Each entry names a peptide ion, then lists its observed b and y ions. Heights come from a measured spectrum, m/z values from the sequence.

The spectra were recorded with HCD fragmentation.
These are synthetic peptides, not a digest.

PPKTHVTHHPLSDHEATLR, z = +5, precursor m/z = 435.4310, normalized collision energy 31
• 460.288  100 y4+
• 569.796  86 y10++
• 589.330  63 y5+
• 464.728  55 y8++
• 380.200  49 y10+++
• 389.251  45 y3+
• 521.270  37 y9++
• 363.698  35 y6++
• 449.748  35 b8++
• 175.119  31 y1+
• 928.448  27 y8+
• 518.278  22 b9++
• 483.253  18 b13+++
• 726.389  18 y6+
• 724.376  16 b13++
• 425.886  14 y11+++
• 617.647  14 y16+++
• 638.326  14 y11++
• 288.203  12 y2+
• 629.315  12 b17+++
• 421.212  10 y7++
• 898.489  10 b8+
• 505.255  8 y13+++
• 583.964  8 y15+++
• 841.416  8 y7+
• 1138.585  8 y10+
• 281.161  6 b5++
• 330.695  6 b6++
• 538.278  6 y14+++
• 757.379  6 y13++
• 323.208  4 b3+
• 345.854  4 b9+++
• 471.573  4 y12+++
• 528.939  4 b14+++
• 761.430  4 b7+
• 806.913  4 y14++
• 1041.532  4 y9+
• 195.129  2 y3++
• 381.219  2 b7++
• 623.346  2 b11++

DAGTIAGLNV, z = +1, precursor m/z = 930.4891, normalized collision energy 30
• 345.140  100 b4+
• 232.129  55 y2+
• 458.225  36 b5+
• 586.283  35 b7+
• 473.272  29 y5+
• 529.262  26 b6+
• 699.367  23 b8+
• 244.093  17 b3+
• 187.071  14 b2+
• 345.213  12 y3+

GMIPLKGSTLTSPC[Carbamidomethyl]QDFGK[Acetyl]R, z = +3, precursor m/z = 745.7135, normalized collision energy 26
• 525.245  100 y8++
• 1049.483  60 y8+
• 967.494  30 y17++
• 549.314  16 y4+
• 792.400  16 y6+
• 885.486  16 b9+
• 189.069  14 b2+
• 568.761  14 y9++
• 1136.515  13 y9+
• 664.341  12 y5+
• 952.431  12 y7+
• 1186.650  12 b12+
• 402.246  11 y3+
• 302.153  8 b3+
• 1099.618  7 b11+
• 175.119  6 y1+
• 550.313  6 b11++
• 998.570  6 b10+
• 1237.563  6 y10+
• 476.719  3 y7++
• 345.224  2 y2+

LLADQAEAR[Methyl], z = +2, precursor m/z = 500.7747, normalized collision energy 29
• 774.374  100 y7+
• 227.175  38 b2+
• 703.337  36 y6+
• 460.251  21 y4+
• 588.310  17 y5+
• 260.172  9 y2+
• 189.135  8 y1+
• 387.691  8 y7++
• 887.458  7 y8+
• 389.214  5 y3+
• 298.213  3 b3+
• 352.172  3 y6++
• 444.233  3 y8++

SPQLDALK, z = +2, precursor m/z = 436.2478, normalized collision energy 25
• 392.732  100 y7++
• 687.404  36 y6+
• 559.345  23 y5+
• 185.092  14 b2+
• 147.113  11 y1+
• 446.261  11 y4+
• 331.234  8 y3+
• 344.205  5 y6++
• 784.456  5 y7+
• 612.299  4 b6+
• 260.197  3 y2+
• 313.151  3 b3+
• 541.262  3 b5+
• 426.235  2 b4+
• 725.383  2 b7+

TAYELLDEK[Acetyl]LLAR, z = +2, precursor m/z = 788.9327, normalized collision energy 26
• 886.499  100 y7+
• 999.583  95 y8+
• 1112.667  56 y9+
• 246.156  34 y2+
• 1241.710  31 y10+
• 465.198  30 b4+
• 771.472  26 y6+
• 578.282  23 b5+
• 359.240  20 y3+
• 336.155  18 b3+
• 472.324  16 y4+
• 642.430  16 y5+
• 702.890  15 y11++
• 173.092  14 b2+
• 175.119  12 y1+
• 1404.773  12 y11+
• 691.366  9 b6+
• 1105.541  7 b9+
• 556.837  5 y9++
• 1218.625  5 b10+
• 806.393  4 b7+
• 935.436  3 b8+
• 500.295  2 y8++
• 621.359  2 y10++
• 1331.709  2 b11+

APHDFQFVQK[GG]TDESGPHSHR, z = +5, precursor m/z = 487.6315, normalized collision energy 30
• 561.750  100 y10++
• 511.226  65 y9++
• 389.191  62 y7++
• 682.819  55 y11++
• 696.310  41 b6+
• 399.210  40 y3+
• 843.378  40 b7+
• 175.119  35 y1+
• 453.712  31 y8++
• 421.183  28 b4+
• 531.257  25 y13+++
• 568.251  23 b5+
• 690.343  23 y6+
• 746.848  23 y12++
• 633.322  19 y5+
• 777.375  19 y7+
• 345.675  18 y6++
• 498.234  17 y12+++
• 317.164  16 y5++
• 536.269  15 y4+
• 312.178  14 y2+
• 580.280  14 y14+++
• 422.193  12 b7++
• 455.548  12 y11+++
• 348.659  8 b6++
• 710.331  7 y17+++
• 906.418  7 y8+
• 268.638  6 y4++
• 306.156  6 b3+
• 796.382  6 y13++
• 1021.445  6 y9+
• 942.447  5 b8+
• 169.097  4 b2+
• 211.095  4 b4++
• 284.629  4 b5++
• 471.727  4 b8++
• 1122.492  3 y10+

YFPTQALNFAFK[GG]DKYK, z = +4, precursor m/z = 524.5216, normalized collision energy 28
• 637.830  100 y9++
• 595.649  71 y14+++
• 595.970  69 b14+++
• 708.335  41 b6+
• 729.891  41 y11++
• 580.809  39 y8++
• 694.372  30 y10++
• 507.274  27 y7++
• 311.139  22 b2+
• 844.444  19 y13++
• 942.504  19 y6+
• 471.756  17 y6++
• 637.298  17 b5+
• 793.920  15 y12++
• 1013.541  15 y7+
• 795.436  10 y5+
• 438.271  8 y3+
• 553.298  7 y4+
• 147.113  6 y1+
• 310.176  5 y2+
• 463.250  5 y10+++
• 509.239  4 b4+
• 644.672  4 y15+++
• 821.419  3 b7+
• 1160.610  3 y8+
• 387.541  2 y8+++
• 408.192  2 b3+
• 425.556  2 y9+++
• 935.462  2 b8+

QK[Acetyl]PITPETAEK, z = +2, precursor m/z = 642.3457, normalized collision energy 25
• 985.520  100 y9+
• 299.171  45 b2+
• 493.264  35 y9++
• 674.336  21 y6+
• 775.383  14 y7+
• 578.316  4 y10++
• 888.467  3 y8+
• 147.113  2 y1+
• 448.240  2 y4+
• 276.155  1 y2+

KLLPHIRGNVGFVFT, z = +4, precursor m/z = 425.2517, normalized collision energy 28
• 666.899  100 b12++
• 593.364  71 b11++
• 120.066  53 y1+
• 716.433  24 b13++
• 395.912  13 b11+++
• 267.134  10 y2+
• 355.270  8 b3+
• 515.319  4 b9++
• 564.854  4 b10++
• 376.905  2 b10+++
• 416.228  2 y11+++
• 242.186  1 b2+
• 1185.721  1 b11+

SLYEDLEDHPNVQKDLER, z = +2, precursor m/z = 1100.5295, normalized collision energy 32
• 1098.590  100 y9+
• 1235.649  45 y10+
• 796.905  24 y13++
• 1102.469  22 b9+
• 618.328  20 y10++
• 417.246  19 y3+
• 175.119  16 y1+
• 1000.471  16 y16++
• 788.426  13 y6+
• 854.418  12 y14++
• 608.256  11 b5+
• 1350.676  11 y11+
• 965.410  9 b8+
• 1001.537  9 y8+
• 1479.719  9 y12+
• 532.273  8 y4+
• 549.799  7 y9++
• 740.363  5 y12++
• 201.123  4 b2+
• 660.367  4 y5+
• 675.842  4 y11++
• 918.940  4 y15++
• 364.187  3 b3+
• 493.229  3 b4+
• 721.340  3 b6+
• 850.383  3 b7+
• 1412.633  3 b12+

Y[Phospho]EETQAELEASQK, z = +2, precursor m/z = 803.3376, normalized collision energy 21
• 875.447  100 y8+
• 1104.553  64 y10+
• 804.410  54 y7+
• 562.283  50 y5+
• 373.080  49 b2+
• 433.241  47 y4+
• 1003.505  46 y9+
• 675.367  43 y6+
• 362.203  42 y3+
• 802.266  37 b6+
• 731.228  34 b5+
• 1233.596  34 y11+
• 603.170  32 b4+
• 931.308  28 b7+
• 1044.392  28 b8+
• 1173.435  28 b9+
• 502.122  24 b3+
• 1244.472  23 b10+
• 617.302  17 y11++
• 275.171  10 y2+
• 147.113  8 y1+
• 681.823  4 y12++
• 1331.504  4 b11+
• 1459.562  3 b12+